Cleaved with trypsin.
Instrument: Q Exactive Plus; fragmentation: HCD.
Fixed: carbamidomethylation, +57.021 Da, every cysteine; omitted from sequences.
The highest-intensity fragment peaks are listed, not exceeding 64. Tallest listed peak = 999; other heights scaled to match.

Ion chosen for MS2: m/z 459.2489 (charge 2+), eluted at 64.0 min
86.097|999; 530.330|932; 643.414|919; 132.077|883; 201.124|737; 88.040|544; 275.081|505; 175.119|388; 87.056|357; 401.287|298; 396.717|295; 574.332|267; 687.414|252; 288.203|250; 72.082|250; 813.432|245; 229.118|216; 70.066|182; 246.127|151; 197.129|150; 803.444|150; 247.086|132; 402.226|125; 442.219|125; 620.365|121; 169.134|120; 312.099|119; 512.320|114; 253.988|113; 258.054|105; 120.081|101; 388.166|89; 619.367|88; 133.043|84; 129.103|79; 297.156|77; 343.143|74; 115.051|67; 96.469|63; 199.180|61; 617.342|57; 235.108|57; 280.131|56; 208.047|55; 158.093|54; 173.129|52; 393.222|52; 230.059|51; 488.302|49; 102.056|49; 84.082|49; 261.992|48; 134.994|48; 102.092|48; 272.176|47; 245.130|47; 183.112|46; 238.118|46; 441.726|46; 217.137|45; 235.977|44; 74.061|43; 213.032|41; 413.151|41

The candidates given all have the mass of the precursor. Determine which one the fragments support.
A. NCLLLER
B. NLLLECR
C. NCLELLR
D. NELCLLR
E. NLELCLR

C (NCLELLR). Matched b and y ions: 7 for A, 3 for B, 9 for C, 5 for D and 4 for E.

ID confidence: 99%
Peak identities: y1 175.119 | y2 288.203 | y3 401.287 | y4 530.330 | y5 643.414 | y6 803.444 | y6(2+) 402.226 | b2 275.081 | b3 388.166 | y1-NH3 158.093 | y4-H2O 512.320 | y6-H2O(2+) 393.222 | b2-NH3 258.054 | a1 87.056 | a2 247.086 | immonium L/I 86.097 | immonium E 102.056 | immonium C(cam) 133.043